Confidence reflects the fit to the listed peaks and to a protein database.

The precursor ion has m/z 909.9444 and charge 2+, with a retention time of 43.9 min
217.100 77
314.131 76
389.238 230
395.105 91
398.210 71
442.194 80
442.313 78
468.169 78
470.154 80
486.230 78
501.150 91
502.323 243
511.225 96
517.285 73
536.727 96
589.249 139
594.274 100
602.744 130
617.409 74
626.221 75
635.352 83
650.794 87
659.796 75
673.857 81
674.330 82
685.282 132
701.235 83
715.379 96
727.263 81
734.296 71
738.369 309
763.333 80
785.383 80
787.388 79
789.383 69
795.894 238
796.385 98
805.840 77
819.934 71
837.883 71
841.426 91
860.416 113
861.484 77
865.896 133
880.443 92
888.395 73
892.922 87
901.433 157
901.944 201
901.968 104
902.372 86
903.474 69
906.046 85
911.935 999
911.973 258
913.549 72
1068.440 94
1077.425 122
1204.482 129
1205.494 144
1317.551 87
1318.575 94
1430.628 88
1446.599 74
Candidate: unknown
Observed mass: 1817.874 Da

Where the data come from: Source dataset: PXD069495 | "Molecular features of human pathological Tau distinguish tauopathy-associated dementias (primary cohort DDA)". Sample organism: Homo sapiens. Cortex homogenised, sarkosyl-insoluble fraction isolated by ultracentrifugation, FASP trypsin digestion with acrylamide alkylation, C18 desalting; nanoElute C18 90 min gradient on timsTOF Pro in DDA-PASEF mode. Recorded for this sample: material: cerebral cortex; clinical group: Alzheimer disease; extract: sarkosyl-insoluble fraction. The protein sample was treated with trypsin for digestion. Data acquired on timsTOF Pro.